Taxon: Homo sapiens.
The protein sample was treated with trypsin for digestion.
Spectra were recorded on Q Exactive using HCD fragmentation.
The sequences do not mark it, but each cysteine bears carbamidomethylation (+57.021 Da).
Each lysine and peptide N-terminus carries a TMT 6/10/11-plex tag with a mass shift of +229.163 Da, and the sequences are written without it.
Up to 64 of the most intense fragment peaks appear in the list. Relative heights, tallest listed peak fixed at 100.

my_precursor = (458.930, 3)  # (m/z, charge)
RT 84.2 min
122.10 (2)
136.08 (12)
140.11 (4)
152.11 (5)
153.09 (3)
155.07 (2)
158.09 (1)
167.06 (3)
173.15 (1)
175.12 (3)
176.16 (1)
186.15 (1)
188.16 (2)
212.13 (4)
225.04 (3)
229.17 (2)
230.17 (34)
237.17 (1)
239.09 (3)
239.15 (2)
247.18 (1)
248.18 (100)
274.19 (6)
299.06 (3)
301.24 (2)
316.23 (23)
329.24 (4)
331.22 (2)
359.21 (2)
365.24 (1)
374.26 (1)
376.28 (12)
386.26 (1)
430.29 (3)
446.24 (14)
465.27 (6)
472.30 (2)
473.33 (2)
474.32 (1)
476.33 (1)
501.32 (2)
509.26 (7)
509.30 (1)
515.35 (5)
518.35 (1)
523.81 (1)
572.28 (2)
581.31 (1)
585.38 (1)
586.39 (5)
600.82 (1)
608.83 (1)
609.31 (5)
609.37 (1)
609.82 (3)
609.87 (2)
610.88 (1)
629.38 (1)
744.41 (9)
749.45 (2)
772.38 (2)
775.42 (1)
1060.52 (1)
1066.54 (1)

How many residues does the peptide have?
Number of residues: 7.

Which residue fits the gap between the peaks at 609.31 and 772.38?
The observed gap, 163.07, agrees with the residue mass of tyrosine (Y), 163.06.

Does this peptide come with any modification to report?
Negative.

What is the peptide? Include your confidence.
{"TDYYARK": "high"}

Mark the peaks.
imm. Y = 136.08; tag ion = 230.17; b1 = 331.22; y1 = 376.28; b2 = 446.24; y5^2 = 465.27; y2-17 = 515.35; a3 = 581.31; y3-17 = 586.39; b3 = 609.31; y4-17 = 749.45; b4 = 772.38

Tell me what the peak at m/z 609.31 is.
Ion b3 is the peak at m/z 609.31: the first 3 residues (TDY), charge 1+.

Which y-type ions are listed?
y1 and y5.

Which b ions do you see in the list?
b1, b2, b3 and b4.